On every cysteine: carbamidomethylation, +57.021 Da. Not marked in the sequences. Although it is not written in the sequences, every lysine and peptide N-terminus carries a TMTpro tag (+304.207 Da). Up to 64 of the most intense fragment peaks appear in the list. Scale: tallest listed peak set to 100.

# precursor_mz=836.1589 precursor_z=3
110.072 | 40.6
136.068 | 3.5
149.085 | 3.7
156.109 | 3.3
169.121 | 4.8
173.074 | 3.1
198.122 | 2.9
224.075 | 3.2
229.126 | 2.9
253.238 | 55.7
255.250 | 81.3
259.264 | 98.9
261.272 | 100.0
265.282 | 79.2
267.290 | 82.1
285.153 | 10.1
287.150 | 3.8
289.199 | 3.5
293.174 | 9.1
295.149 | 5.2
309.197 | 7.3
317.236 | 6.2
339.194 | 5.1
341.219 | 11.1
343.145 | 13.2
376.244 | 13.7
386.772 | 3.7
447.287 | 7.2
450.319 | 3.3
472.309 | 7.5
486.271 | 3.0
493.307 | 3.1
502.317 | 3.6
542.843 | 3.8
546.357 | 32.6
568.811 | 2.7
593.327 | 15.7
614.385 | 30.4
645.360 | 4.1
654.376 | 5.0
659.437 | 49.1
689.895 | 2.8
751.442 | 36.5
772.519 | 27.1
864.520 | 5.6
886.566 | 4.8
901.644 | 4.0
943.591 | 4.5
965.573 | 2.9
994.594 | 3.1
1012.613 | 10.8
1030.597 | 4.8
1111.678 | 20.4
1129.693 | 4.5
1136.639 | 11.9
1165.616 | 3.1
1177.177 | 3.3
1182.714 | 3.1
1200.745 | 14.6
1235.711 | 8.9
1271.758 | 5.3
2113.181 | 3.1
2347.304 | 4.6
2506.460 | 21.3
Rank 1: AAVIINGSVAAVGNTIHYK (prob. 0.99)
Chemical formula: C101[13C]14H190N26[15N]4O31; Calculated monoisotopic mass: 2505.4564 Da; Share of listed intensity explained: 37%; Bond coverage: 14 of 18; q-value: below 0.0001
Identified fragments: 110.07 is Imm-H, 285.15 is ING internal, 341.22 is IIN internal, 447.29 is b2, 546.36 is b3, 614.39 is y2, 645.36 is y9-NH3^2+, 654.38 is y16^3+, 659.44 is b4, 751.44 is y3, 772.52 is b5, 864.52 is y4, 886.57 is b6, 943.59 is b7, 965.57 is y5, 1012.61 is b8-H2O, 1030.60 is y17^2+, 1111.68 is b9-H2O, 1129.69 is b9, 1136.64 is y7, 1182.71 is b10-H2O, 1200.75 is b10, 1235.71 is y8, 1271.76 is b11, 2113.18 is y18-H2O, 2506.46 is precursor

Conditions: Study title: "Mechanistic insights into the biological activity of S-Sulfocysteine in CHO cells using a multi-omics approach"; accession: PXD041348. This sample is of Cricetulus griseus origin. Experimental condition: run type: fraction series; strain: CHO-K1 GS; material: cells; extract: tryptic peptides, high pH reversed-phase fraction; fraction: fraction 4. The protein sample was treated with trypsin for digestion. Analysis was carried out on timsTOF Pro.